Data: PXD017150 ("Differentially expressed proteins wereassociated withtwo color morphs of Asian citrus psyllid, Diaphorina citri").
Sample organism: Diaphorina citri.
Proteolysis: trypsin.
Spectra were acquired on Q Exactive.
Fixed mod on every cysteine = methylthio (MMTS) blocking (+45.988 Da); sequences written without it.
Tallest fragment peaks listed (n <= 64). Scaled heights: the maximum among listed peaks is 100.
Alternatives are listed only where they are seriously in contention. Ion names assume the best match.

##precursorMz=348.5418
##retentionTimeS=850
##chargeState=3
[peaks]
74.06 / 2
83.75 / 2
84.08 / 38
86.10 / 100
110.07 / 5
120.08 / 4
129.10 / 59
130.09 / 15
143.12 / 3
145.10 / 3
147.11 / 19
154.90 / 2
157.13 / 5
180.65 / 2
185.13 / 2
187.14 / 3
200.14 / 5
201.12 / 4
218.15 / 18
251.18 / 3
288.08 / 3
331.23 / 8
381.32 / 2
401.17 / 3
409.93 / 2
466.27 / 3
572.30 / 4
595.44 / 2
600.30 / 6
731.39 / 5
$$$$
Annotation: {"y1^2+": 74.06, "imm K-NH3": 84.08, "imm L/I": 86.10, "y1-H2O": 129.10, "y1-NH3": 130.09, "y1": 147.11, "a2": 157.13, "b2": 185.13, "y2-H2O": 200.14, "y2-NH3": 201.12, "y2": 218.15, "y5^2+": 251.18, "int DDG": 288.08, "y3": 331.23, "int DDGI": 401.17, "a6": 572.30, "b6": 600.30, "y7": 731.39}
Interpretation: LAKDDGIIAK, 99%
Mass error: +1.3 ppm; Intensity explained: 90%; Cleavages seen: 7 of 9; Source protein: 40S ribosomal protein S21 (LOC103524841, Q0PXU5); Residues: 72-81; Organism: Diaphorina citri; Measured neutral mass: 1042.604 Da